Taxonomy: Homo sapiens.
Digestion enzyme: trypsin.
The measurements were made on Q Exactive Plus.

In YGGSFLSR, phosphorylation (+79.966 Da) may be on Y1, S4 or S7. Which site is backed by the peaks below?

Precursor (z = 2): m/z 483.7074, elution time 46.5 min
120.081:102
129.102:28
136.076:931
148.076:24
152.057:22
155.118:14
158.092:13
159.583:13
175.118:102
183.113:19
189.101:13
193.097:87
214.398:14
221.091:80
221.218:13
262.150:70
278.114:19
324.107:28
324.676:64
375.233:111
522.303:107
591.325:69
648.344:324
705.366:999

Ion evidence (b2 at 221.091 and b3 at 278.114) fits S4, not Y1. With the modification on S4 there is a fit to y2 at 262.150, y3 at 375.233 and y4 at 522.303; with it on S7 there is not. S4 is the modified position, so the peptide reads YGGS[Phospho]FLSR.

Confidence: 99%
Peaks accounted for:
mz,ion
120.081,Imm-F
136.076,Imm-Y
158.092,y1-NH3
175.118,y1
193.097,a2
221.091,b2
262.150,y2
278.114,b3
324.676,y6-H3PO4²⁺
375.233,y3
522.303,y4
591.325,y5-H3PO4
648.344,y6-H3PO4
705.366,y7-H3PO4